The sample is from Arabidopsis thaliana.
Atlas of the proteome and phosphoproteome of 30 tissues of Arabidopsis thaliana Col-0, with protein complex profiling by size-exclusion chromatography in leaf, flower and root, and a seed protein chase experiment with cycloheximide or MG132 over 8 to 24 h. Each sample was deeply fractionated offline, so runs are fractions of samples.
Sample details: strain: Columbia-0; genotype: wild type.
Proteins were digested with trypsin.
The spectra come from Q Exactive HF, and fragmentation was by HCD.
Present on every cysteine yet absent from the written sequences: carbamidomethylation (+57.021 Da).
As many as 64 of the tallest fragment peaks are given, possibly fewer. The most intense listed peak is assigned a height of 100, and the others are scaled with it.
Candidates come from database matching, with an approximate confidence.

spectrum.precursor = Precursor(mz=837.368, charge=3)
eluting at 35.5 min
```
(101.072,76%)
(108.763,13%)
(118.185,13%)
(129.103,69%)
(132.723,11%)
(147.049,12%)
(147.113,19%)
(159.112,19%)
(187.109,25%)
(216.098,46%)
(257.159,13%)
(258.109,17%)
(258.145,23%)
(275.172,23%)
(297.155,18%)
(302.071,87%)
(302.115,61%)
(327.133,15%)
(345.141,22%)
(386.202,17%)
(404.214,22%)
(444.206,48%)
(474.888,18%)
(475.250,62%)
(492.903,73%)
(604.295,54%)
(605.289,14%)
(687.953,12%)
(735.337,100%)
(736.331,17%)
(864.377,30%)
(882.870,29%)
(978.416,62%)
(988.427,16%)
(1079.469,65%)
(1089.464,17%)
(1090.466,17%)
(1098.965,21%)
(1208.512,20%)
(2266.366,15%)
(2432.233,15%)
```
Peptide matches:
  VSQESSKPGDASEETNEMEAEQK: 0.99
Elemental formula: C99H160N28O46S | Monoisotopic mass: 2509.0762 Da | Share of listed intensity explained: 69% | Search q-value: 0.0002 | Observed mass: 2509.082 Da | Residues the ladder does not order: V1-S2, Q3-E4, S5-K7, P8-E13
Fragment matches:
147.113 y1
275.172 y2
404.214 y3
475.250 y4
604.295 y5
735.337 y6
864.377 y7
978.416 y8
1079.469 y9
1208.512 y10
882.870 y16^2+
187.109 b2
444.206 b4
129.103 y1-H2O
257.159 y2-H2O
258.145 y2-NH3
386.202 y3-H2O
1089.464 y20-H2O^2+
297.155 b3-H2O
159.112 a2
216.098 SQ internal
258.109 QE internal
327.133 SQE-H2O internal
345.141 SQE internal
101.072 imm. Q